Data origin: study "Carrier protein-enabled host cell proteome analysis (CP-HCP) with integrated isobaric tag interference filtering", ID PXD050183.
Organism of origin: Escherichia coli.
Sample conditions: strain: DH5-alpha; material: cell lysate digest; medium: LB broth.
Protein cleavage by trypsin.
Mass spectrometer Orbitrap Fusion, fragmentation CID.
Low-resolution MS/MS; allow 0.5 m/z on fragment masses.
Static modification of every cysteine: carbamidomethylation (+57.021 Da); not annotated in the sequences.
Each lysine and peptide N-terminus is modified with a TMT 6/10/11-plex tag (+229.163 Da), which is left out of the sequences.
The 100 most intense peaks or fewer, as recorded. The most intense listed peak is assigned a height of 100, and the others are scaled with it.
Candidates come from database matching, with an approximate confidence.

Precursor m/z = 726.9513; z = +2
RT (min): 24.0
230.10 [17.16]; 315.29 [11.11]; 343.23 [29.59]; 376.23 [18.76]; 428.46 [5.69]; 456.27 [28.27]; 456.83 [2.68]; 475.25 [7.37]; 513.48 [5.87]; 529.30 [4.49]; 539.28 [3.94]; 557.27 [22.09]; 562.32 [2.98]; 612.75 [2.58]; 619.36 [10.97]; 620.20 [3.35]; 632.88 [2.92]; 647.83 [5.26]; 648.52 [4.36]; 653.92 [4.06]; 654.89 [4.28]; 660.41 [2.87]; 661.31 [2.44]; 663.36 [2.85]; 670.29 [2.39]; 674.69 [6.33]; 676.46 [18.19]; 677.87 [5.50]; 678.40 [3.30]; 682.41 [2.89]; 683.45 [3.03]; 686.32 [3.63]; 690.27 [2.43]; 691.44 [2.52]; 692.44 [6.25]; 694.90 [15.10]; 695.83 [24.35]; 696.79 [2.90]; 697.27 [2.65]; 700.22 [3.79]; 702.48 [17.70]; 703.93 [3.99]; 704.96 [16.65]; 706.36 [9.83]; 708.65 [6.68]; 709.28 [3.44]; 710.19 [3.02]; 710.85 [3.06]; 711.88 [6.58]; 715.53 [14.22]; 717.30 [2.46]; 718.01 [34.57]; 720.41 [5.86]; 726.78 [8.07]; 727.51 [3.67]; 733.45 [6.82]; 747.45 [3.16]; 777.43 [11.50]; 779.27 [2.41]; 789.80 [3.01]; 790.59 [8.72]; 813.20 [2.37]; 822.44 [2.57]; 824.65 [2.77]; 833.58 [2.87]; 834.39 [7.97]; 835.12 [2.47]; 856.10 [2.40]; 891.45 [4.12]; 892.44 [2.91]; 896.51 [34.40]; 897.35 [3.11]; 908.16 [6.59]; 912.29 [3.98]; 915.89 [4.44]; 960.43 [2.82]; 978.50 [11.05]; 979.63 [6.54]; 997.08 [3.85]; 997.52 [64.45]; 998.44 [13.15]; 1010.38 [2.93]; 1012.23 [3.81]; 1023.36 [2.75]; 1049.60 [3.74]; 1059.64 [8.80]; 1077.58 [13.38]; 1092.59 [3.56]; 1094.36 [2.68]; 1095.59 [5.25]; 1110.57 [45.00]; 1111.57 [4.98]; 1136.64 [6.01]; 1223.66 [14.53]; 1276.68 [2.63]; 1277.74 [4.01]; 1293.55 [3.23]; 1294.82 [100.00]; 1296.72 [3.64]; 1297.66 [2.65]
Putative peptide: LITYGGGSVK
Posterior probability: 99%
Runners-up: n/a
Modifications: only the fixed ones
Formula: C61[13C]8H115N13[15N]2O18
Mass error: +8.7 ppm
Intensity explained: 52%
Protein match: NADPH-dependent aldehyde reductase YqhD (yqhD, Q46856)
Location: 33-42
Protein's organism: Escherichia coli
Precursor neutral mass: 1451.888 Da
Peptide ends: one end was not made by the enzyme
Residues the ladder does not order: none
Marked peaks: 997.52 -> y8, 1110.57 -> y9, 718.01 -> precursor-H2O++, 896.51 -> y7, 343.23 -> b1, 456.27 -> b2, 557.27 -> b3, 376.23 -> y1, 676.46 -> y5, 702.48 -> b4-H2O, 1077.58 -> b9, 998.44 -> y8 13C, 777.43 -> b5, 315.29 -> a1, 978.50 -> b8, 619.36 -> y4, 1059.64 -> b9-H2O, 834.39 -> b6, 475.25 -> y2, 733.45 -> y6, 979.63 -> b8 13C, 692.44 -> a4, 720.41 -> b4, 1111.57 -> y9 13C, 529.30 -> a3, 891.45 -> b7, 539.28 -> b3-H2O, 1049.60 -> a9, 1092.59 -> y9-H2O, 620.20 -> y4 13C, 897.35 -> y7 13C, 562.32 -> y3, 892.44 -> b7 13C, 960.43 -> b8-H2O